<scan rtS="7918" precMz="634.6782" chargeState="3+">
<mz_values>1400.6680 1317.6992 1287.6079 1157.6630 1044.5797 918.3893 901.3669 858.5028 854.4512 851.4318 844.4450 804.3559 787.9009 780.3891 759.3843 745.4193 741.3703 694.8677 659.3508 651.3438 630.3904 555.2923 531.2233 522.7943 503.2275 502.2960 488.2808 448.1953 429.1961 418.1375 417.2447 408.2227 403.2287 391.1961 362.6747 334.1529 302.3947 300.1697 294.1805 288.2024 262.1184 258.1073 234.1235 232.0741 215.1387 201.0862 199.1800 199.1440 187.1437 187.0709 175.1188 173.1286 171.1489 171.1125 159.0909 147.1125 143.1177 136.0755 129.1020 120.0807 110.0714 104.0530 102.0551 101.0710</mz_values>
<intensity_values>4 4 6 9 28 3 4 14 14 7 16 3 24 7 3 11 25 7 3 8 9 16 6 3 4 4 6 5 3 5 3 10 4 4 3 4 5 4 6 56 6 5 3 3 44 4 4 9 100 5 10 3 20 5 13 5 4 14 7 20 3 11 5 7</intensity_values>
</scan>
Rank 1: TLIGEAC[+57.0215]IWLDKVDLR, firm
Modifications: carbamidomethylation on C7 | Formula: C85H140N22O25S | Monoisotopic mass: 1901.0081 Da | Matched intensity: 60% | Bonds covered: 14 of 15 | Measured neutral mass: 1901.013 Da
Peak assignments:
102.06  E immonium
143.12  internal-IG-CO
159.09  W immonium
171.11  internal-IG
175.12  y1
187.07  internal-GE
187.14  a2
201.09  internal-EA
215.14  b2
232.07  internal-AC[+57.0215]
258.11  internal-GEA
288.20  y2
300.17  internal-IW
403.23  y3
418.14  internal-GEAC[+57.0215]
502.30  y4
522.79  y8²⁺
630.39  y5
659.35  y10²⁺
694.87  y11²⁺
745.42  y6
759.38  y12²⁺
787.90  y13²⁺
844.45  y14²⁺
858.50  y7
1044.58  y8
1157.66  y9
1317.70  y10

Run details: The study's record names Mus musculus and Rattus norvegicus. Conditions of this sample: material: brain membrane fraction; treatment: none (input membranes); method: Q Exactive HF-X, HCD top25. Digested with trypsin. Fragment ions were generated by HCD.